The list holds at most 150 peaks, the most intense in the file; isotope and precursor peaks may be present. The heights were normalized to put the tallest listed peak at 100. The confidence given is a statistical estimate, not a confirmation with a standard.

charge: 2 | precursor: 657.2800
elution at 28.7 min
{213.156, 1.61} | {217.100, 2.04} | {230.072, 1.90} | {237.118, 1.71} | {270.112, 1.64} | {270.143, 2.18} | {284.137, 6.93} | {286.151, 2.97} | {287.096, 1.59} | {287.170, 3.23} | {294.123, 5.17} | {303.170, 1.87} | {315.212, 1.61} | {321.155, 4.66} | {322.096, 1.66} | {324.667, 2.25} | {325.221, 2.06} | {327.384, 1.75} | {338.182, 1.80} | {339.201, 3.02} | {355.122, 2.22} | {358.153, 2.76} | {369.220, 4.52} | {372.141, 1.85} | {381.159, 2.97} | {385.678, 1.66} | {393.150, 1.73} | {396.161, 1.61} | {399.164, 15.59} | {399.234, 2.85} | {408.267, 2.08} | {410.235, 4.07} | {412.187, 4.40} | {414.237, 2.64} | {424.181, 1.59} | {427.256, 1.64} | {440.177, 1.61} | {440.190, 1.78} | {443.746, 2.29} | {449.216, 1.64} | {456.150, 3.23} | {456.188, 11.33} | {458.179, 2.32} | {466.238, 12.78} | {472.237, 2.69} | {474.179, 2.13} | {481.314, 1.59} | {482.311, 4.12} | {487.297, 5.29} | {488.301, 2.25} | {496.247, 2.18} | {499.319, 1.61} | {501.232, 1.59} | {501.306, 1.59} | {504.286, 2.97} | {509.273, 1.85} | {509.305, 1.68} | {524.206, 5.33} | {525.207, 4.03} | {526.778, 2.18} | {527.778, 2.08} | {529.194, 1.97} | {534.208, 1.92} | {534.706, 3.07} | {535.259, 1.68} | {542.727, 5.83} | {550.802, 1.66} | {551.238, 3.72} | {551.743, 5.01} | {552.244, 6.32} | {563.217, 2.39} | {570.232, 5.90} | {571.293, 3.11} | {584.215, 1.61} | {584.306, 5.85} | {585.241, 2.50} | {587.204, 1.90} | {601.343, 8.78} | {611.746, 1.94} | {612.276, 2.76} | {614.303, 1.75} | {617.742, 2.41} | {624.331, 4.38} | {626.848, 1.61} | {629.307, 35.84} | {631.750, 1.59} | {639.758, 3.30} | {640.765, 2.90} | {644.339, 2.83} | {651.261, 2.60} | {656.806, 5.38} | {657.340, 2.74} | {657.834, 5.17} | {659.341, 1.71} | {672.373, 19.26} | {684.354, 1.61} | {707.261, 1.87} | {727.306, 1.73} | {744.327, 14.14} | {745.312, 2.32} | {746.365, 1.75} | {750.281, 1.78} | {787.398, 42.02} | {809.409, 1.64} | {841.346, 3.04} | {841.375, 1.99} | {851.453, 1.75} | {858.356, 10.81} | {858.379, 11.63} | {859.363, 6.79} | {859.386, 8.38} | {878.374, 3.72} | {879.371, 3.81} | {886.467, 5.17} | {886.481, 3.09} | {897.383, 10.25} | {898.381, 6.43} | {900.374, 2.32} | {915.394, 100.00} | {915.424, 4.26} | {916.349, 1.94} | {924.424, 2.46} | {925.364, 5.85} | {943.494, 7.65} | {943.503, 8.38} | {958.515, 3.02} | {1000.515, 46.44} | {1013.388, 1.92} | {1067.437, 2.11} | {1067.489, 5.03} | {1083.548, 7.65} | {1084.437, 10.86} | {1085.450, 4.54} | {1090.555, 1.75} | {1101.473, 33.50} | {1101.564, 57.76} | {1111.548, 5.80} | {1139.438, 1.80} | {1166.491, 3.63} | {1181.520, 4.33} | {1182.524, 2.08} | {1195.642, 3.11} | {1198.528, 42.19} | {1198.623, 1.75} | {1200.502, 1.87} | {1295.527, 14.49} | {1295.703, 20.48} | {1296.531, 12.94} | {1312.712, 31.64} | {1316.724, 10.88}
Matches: {"DPWGNDYQYR": "firm"}
Modified residues: none
Bond coverage: 9 of 9
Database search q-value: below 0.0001
Marked peaks: 915.39 -> y7+, 1198.53 -> y9+, 629.31 -> y4+, 1101.47 -> y8+, 399.16 -> b3+, 744.33 -> y5+, 466.24 -> y3+, 858.38 -> y6+, 456.19 -> b4+, 1084.44 -> y8-NH3+, 897.38 -> y7-H2O+, 859.39 -> y6+ 13C, 898.38 -> y7-H2O+ 13C, 552.24 -> y8++ 13C2, 570.23 -> b5+, 542.73 -> y8-NH3++, 551.74 -> y8++ 13C, 321.16 -> y2-NH3+, 1085.45 -> y8-NH3+ 13C, 1181.52 -> y9-NH3+, 551.24 -> y8++, 841.35 -> y6-NH3+, 381.16 -> b3-H2O+, 358.15 -> int WGN, 612.28 -> y4-NH3+, 1182.52 -> y9-NH3+ 13C, 338.18 -> y2+, 1139.44 -> b9+, 727.31 -> y5-NH3+, 449.22 -> y3-NH3+, 287.10 -> int GND

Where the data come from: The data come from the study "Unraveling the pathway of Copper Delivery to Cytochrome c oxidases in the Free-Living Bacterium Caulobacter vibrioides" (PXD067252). Species of origin: Caulobacter vibrioides NA1000. Experimental condition: strain: NA1000; material: whole cells. The peptides result from digestion with trypsin. Instrument | timsTOF Pro.